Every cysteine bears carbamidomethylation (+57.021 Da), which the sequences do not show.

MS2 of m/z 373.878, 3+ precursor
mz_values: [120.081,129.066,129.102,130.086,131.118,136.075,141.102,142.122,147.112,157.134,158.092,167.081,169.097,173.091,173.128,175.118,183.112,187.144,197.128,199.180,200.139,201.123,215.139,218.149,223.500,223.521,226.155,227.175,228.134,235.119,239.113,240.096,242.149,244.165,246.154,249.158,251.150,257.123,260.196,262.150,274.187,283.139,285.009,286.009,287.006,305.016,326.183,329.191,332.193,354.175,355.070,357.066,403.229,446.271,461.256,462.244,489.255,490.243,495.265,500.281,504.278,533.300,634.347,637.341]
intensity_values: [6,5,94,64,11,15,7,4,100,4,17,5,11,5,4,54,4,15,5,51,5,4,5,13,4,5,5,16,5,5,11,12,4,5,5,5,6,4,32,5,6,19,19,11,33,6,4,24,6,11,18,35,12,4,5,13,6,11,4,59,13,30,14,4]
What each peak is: y1 (147.112); y1-H2O (129.102); y1-NH3 (130.086); y5 (500.281); int(PAN) (283.139); y2 (218.149); y4 (403.229); int(PANA) (354.175); y3 (332.193); y2-H2O (200.139); int(ANA) (257.123); y9-NH3++ (495.265); y2-NH3 (201.123); b2 (242.149); y6 (637.341)
Possible identities:
1) IQQLHPANAK, probability 99%
Molecular formula: C49H82N16O14; Bonds covered: 7 of 9; Taxon: Mus musculus

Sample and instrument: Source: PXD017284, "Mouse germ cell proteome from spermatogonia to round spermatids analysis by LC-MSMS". Sample species: Mus musculus. The sample: material: male germ cells; fraction: fraction 3. The peptides come from proteins digested with trypsin. Mass spectrometer Q Exactive HF, fragmentation HCD.